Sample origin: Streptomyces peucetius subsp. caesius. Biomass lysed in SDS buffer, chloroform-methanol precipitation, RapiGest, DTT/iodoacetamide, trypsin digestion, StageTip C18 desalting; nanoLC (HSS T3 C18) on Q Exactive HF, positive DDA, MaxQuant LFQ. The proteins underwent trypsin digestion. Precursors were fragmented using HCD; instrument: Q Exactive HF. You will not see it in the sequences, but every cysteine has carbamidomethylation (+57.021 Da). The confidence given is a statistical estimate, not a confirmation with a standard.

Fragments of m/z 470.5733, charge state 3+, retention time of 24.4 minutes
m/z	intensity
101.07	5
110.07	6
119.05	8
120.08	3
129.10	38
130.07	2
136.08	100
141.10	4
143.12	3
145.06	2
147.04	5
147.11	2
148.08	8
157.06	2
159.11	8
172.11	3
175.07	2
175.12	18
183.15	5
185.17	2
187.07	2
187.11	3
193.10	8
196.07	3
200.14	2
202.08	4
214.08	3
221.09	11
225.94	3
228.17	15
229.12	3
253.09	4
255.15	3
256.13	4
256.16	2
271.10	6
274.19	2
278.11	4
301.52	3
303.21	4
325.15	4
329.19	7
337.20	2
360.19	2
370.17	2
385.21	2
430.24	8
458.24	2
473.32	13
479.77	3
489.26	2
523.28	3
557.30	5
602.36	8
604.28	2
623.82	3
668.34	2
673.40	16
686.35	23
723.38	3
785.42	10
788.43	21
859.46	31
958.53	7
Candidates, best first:
1. YGGSSVADAEGIKR, almost certain
Modifications: none; Matched intensity: 57%; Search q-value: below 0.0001; Protein match: Aspartokinase (OGH68_19855, A0ABY6I924); Order not shown by the fragments: G11-I12
What each peak is: Y immonium (136.08), internal-GS (145.06), internal-SS-H2O (157.06), internal-SV-CO (159.11), internal-SS (175.07), y1 (175.12), internal-AD (187.07), internal-SV (187.11), a2 (193.10), y3-NH3²⁺ (200.14), internal-GGS (202.08), b2 (221.09), b3 (278.11), y2 (303.21), y6²⁺ (337.20), y8²⁺ (430.24), y4 (473.32), y9²⁺ (479.77), y10²⁺ (523.28), y5 (602.36), b7-H2O (604.28), y13²⁺ (623.82), y6 (673.40), y7 (788.43), y8 (859.46), y9 (958.53)